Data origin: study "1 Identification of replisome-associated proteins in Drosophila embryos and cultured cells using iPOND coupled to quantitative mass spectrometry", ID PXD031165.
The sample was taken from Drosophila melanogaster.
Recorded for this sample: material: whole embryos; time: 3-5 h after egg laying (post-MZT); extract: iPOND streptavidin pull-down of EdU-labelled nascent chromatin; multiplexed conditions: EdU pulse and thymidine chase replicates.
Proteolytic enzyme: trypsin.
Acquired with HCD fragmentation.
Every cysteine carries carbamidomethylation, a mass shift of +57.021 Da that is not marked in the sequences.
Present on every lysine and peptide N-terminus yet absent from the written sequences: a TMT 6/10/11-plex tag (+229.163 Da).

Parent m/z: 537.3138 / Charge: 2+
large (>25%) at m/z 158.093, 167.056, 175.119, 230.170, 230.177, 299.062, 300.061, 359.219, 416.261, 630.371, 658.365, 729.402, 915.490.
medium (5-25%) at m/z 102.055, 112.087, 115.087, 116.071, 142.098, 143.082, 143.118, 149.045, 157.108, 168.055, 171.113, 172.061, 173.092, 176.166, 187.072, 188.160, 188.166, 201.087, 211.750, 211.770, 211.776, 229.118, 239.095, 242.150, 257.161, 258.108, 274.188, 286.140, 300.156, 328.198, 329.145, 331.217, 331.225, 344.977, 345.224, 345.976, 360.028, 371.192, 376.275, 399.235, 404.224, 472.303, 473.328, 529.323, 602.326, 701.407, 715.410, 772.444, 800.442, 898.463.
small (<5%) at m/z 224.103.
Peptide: ELGEAAVR, high
Elemental formula: C43[13C]4H81N12[15N]O15; Theoretical neutral mass: 1072.6080 Da; Error: +4.7 ppm; Share of listed intensity explained: 55%; Bond coverage: 7 of 7; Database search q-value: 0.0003
What each peak is: imm(E) (102.055) | imm(R-NH3) (112.087) | y(1)-H2O (157.108) | y(1)-NH3 (158.093) | y(1) (175.119) | whole tag (230.170) | internal-AAV (242.150) | y(2)-NH3 (257.161) | internal-GEA (258.108) | y(2) (274.188) | internal-LGE (300.156) | y(3)-NH3 (328.198) | internal-GEAA (329.145) | a(1) (331.217) | y(3) (345.224) | b(1) (359.219) | internal-LGEA (371.192) | y(4)-NH3 (399.235) | y(4) (416.261) | b(2) (472.303) | b(3) (529.323) | y(6) (602.326) | a(4) (630.371) | b(4) (658.365) | a(5) (701.407) | y(7) (715.410) | b(5) (729.402) | a(6) (772.444) | b(6) (800.442)